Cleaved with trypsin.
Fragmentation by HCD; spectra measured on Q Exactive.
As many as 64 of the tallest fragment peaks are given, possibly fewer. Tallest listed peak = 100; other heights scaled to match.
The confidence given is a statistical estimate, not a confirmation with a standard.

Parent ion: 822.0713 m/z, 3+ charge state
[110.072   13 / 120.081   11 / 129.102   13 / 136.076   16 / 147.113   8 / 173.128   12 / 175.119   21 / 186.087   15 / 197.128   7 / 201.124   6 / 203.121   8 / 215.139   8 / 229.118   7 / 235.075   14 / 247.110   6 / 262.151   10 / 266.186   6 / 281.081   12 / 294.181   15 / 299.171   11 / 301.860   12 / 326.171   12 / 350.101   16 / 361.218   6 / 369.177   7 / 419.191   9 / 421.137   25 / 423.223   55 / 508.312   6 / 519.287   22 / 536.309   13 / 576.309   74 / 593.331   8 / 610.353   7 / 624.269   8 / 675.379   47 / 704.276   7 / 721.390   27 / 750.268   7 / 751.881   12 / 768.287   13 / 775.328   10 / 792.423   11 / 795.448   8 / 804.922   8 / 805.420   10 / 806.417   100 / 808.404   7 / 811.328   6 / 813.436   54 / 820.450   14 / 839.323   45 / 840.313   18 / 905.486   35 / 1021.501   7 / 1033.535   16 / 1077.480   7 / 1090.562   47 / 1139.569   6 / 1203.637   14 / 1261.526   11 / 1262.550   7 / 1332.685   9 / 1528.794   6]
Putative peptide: M(ox)SDAPSYAPPVEIGQVMVGGTVSR
ID confidence: firm
PTMs: oxidation on M1
Chemical formula: C105H170N28O36S2
Calculated mass: 2463.1774 Da
Intensity explained: 76%
Cleavages seen: 18 of 23
Observed mass: 2463.192 Da
Matched peaks: 136.076 -> Imm-Y | 173.128 -> int TV-CO | 175.119 -> y1 | 186.087 -> int GQ | 197.128 -> int PV | 201.124 -> int TV | 229.118 -> int VE | 235.075 -> b2 | 262.151 -> y2 | 294.181 -> int PPV | 299.171 -> int IGQ | 326.171 -> int PVE | 350.101 -> b3 | 361.218 -> y3 | 419.191 -> int APSY | 421.137 -> b4 | 423.223 -> int PPVE | 519.287 -> y5 | 536.309 -> int PPVEI | 576.309 -> y6 | 593.331 -> y12-H2O++ | 675.379 -> y7 | 750.268 -> b7-H2O | 768.287 -> b7 | 775.328 -> b8-CH4SO | 804.922 -> y16-NH3++ | 805.420 -> y16-NH3++ iso1 | 806.417 -> y8 | 811.328 -> a8 | 813.436 -> y16++ | 839.323 -> b8 | 905.486 -> y9 | 1033.535 -> y10 | 1090.562 -> y11 | 1203.637 -> y12 | 1261.526 -> b12 | 1332.685 -> y13 | 1528.794 -> y15